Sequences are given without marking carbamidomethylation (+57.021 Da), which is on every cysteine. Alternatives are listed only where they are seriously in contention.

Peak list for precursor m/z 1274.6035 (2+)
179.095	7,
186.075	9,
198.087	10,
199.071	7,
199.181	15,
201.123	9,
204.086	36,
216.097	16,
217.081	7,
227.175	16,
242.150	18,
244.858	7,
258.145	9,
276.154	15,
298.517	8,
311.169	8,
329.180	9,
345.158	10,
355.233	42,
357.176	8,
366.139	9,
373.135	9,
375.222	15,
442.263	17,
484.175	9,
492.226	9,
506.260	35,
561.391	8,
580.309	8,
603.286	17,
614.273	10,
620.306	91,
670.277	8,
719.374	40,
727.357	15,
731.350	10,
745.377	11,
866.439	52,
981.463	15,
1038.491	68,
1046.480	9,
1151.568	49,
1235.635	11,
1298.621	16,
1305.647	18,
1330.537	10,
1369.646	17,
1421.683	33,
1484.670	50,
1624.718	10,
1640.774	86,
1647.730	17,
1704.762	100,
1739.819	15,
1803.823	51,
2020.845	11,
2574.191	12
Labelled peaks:
276.154 y2
375.222 y3
506.260 y4
620.306 y5
719.374 y6
866.439 y7
981.463 y8
1038.491 y9
1151.568 y10
1298.621 y11
1369.646 y12
1484.670 y13
1647.730 y14
1704.762 y15
1803.823 y16
227.175 b2
355.233 b3
442.263 b4
745.377 b7
258.145 y2-H2O
603.286 y5-NH3
1305.647 y12-CH4SO
1739.819 y16-CH4SO
727.357 b7-H2O
199.181 a2
198.087 QS-H2O internal
199.071 SE-H2O internal
216.097 QS internal
217.081 SE internal
242.150 LQ internal
311.169 LQS-H2O internal
329.180 LQS internal
345.158 VNM internal
492.226 FVNM internal
Peptide call: ILQSSSEVGYDAM[Oxidation]LGDFVNMVEK
Assignment confidence: confident, 99%
Runners-up: none close
Modified residues: oxidation on M13
Precursor mass error: +2.0 ppm
Backbone bonds with an ion: 18 of 22
From protein: 60 kDa heat shock protein, mitochondrial (Hspd1, P63038)
Protein positions: 494-516

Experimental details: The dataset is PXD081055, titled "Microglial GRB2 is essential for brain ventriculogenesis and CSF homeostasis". Organism: Mus musculus. Sample details: material: whole brain; genotype: microglia-specific Grb2 knockout (Cx3cr1-Cre Grb2 fl/fl); health: hydrocephalus. Cleavage enzyme: trypsin. Instrument = Q Exactive Plus; fragmentation = HCD.